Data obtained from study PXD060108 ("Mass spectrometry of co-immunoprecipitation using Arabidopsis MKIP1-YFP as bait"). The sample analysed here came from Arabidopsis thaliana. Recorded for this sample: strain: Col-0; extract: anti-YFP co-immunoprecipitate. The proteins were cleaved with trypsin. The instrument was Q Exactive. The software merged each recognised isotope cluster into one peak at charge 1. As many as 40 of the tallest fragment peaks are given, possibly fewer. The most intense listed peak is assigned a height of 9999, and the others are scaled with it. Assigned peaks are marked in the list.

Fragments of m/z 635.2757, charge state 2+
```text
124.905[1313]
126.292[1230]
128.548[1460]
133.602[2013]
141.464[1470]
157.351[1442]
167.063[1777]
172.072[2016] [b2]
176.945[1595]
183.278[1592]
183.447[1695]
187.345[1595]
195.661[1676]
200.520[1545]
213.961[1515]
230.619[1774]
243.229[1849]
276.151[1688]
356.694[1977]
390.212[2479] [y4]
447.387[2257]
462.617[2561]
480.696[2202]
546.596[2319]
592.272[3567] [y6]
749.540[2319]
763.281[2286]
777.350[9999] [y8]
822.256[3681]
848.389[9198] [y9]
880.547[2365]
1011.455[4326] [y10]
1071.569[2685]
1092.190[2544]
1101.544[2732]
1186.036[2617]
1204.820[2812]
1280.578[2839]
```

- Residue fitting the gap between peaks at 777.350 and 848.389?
  The observed gap, 71.039, agrees with the residue mass of alanine (A), 71.037.

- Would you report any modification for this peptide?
  Negative.

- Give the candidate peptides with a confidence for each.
  NGSYANASDGGTR
Assignment confidence: 0.99

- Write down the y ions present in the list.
  y4, y6, y8, y9 and y10.

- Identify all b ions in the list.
  b2.

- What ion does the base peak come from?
  Identity of m/z 777.350: y8 - the last 8 residues (NASDGGTR), charge 1+.

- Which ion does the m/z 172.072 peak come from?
  m/z 172.072, ion b2, the first 2 residues (NG), charge 1+.